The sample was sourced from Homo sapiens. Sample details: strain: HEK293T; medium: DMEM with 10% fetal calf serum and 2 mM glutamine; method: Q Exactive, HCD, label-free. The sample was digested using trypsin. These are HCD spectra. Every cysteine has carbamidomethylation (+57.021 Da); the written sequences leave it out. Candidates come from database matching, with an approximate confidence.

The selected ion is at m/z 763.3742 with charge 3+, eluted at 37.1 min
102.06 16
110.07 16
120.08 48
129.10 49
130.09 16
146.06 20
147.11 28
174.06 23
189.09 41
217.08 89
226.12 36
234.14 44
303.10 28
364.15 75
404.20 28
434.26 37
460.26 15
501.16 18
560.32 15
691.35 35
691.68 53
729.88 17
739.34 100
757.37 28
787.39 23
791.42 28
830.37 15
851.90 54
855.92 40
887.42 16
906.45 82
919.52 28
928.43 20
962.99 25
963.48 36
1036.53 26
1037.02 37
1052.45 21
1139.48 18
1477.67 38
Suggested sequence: SEFITHDSHDSIKELDSLSK (0.99)
PTMs: none; Monoisotopic mass: 2287.0968 Da; Precursor error: +1.7 ppm; Explained intensity: 67%; Bond coverage: 12 of 19; Organism: Homo sapiens; Neutral mass: 2287.101 Da; Order not shown by the fragments: S1-E2, S8-D10, S11-I12, E14-D16, S17-L18
Labelled peaks: 102.06: imm(E), 110.07: imm(H), 120.08: imm(F), 129.10: y1-H2O, 130.09: y1-NH3, 147.11: y1, 189.09: a2, 217.08: b2, 234.14: y2, 364.15: b3, 434.26: y4, 460.26: y8^2, 560.32: y10^2, 691.35: y18^3, 691.68: y18^3 iso1, 729.88: y13^2, 757.37: p-H2O^3, 787.39: y14^2, 791.42: y7, 830.37: b7, 855.92: y15^2, 906.45: y16^2, 919.52: y8, 962.99: y17^2, 963.48: y17^2 iso1, 1036.53: y18^2